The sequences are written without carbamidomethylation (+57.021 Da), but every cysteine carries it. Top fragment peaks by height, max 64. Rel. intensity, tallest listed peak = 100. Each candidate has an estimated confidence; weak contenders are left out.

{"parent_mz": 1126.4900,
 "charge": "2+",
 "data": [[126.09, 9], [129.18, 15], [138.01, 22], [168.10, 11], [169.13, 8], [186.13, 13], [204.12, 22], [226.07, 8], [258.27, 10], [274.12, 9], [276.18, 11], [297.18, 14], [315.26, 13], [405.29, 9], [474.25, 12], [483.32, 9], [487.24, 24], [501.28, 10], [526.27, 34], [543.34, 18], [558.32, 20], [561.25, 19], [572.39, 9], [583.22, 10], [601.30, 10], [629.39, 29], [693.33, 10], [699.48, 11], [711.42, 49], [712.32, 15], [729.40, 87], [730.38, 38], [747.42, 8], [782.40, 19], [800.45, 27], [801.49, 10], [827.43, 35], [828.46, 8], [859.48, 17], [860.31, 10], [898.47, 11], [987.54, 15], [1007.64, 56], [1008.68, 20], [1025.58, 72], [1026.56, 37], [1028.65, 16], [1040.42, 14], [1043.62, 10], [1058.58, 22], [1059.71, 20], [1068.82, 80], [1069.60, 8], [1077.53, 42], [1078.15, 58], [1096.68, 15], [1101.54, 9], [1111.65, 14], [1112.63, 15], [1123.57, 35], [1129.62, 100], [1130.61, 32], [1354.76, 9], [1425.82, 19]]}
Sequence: KGEGDAATEQAAPQAPASS(ph)EEK
Confidence: 0.70
Next best: KGEGDAATEQAAPQAPAS(ph)SEEK, probability 0.30
From protein: Neuromodulin (GAP43, P17677)
Location: 113-134
Taxon: Homo sapiens
Assignments, taking the likeliest candidate:
y1-H2O: 129.18
b2: 186.13
y2-H2O: 258.27
y2: 276.18
b3-H2O: 297.18
b3: 315.26
y3: 405.29
y4-H3PO4: 474.25
b5: 487.24
b6: 558.32
y5-H3PO4: 561.25
y4: 572.39
a7: 601.30
b7: 629.39
y7-H3PO4: 729.40
y8-H3PO4: 800.45
y8-H3PO4 13C: 801.49
y7: 827.43
y7 13C: 828.46
b9: 859.48
b9 13C: 860.31
y8: 898.47
b10: 987.54
y10-H3PO4: 1025.58
y9: 1026.56
b11: 1058.58
precursor-H3PO4²⁺: 1077.53
y11-H3PO4: 1096.68
b12-H2O: 1111.65
b12-NH3: 1112.63
y10: 1123.57
b12: 1129.62
b12 13C: 1130.61
b14: 1354.76
b15: 1425.82

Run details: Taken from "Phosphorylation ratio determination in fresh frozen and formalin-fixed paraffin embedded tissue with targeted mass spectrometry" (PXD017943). Sample species: Homo sapiens. Tandem mass spectra were obtained on Orbitrap Fusion Lumos. Low-resolution MS/MS; allow 0.5 m/z on fragment masses.